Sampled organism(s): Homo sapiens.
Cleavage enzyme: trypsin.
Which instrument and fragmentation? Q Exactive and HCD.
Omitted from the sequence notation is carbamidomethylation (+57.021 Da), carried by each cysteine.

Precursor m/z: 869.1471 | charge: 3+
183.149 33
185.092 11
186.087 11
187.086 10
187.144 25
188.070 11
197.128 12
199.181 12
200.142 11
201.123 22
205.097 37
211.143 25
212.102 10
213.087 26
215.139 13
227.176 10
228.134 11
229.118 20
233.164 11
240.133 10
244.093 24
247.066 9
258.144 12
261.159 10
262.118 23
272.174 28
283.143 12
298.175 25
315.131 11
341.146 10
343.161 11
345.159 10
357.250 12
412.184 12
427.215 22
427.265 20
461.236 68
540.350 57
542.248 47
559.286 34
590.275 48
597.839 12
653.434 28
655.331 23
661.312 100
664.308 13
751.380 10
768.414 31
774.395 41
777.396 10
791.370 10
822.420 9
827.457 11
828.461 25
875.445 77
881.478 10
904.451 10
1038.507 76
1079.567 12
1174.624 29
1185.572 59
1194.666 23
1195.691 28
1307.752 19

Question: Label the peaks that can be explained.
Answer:
461.236  y4
590.275  y5 +E
661.312  y6 +A
774.395  y7 +I
875.445  y8 +T
1038.507  y9 +Y
1185.572  y10 +F
427.265  b4
540.350  b5 +L
653.434  b6 +L
1194.666  b11
597.839  b11(2+)
1307.752  b12 +L
258.144  y2-18
183.149  internal LP-28
185.092  internal PS
186.087  internal QG
187.144  internal TI-28
197.128  internal TI-18
199.181  internal LL-28
201.123  internal SL
211.143  internal LP
215.139  internal TI
227.176  internal LL
229.118  internal DL
233.164  internal LF-28
261.159  internal LF
298.175  internal LPS
315.131  internal EGQ
412.184  internal FYT
427.215  internal PSLE
542.248  internal PSLED
655.331  internal PSLEDL

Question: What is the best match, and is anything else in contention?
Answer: IKQGLLPSLEDLLFYTIAEGQEK
ID confidence: 0.99